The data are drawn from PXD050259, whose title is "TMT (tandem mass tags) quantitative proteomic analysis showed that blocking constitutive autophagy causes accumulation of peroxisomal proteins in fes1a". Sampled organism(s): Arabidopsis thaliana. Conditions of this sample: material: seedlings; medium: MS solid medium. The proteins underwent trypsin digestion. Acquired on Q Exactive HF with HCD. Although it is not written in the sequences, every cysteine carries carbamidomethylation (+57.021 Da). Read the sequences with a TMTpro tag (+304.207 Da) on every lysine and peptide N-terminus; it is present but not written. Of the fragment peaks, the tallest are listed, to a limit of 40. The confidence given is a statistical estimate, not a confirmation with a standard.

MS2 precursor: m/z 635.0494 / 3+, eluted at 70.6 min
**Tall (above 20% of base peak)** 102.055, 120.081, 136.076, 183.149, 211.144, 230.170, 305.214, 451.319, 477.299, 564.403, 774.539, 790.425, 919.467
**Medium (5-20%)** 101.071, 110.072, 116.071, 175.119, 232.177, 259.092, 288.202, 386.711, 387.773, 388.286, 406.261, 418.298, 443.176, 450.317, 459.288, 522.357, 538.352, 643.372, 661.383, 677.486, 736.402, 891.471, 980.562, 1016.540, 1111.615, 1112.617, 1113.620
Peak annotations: y1 +K (451.319); y2 +L (564.403); y3 +I (677.486); y4 +P (774.539); y4++ (387.773); b1 +T (406.261); b2 +A (477.299); b4 +PS (661.383); b5 +E (790.425); b6 +E (919.467); b2-H2O (459.288); b4-H2O (643.372); a6 (891.471); int PI-CO (183.149); int PI (211.144); int EE (259.092); int PSEE (443.176); immonium E (102.055); intact tag (305.214)
Best hit: TAPSEEPIPILK
Certainty: 99%
Close rivals: n/a
Mods: only the fixed ones; Error: -3.1 ppm; Share of listed intensity explained: 73%; Order not shown by the fragments: P3-S4, P7-I8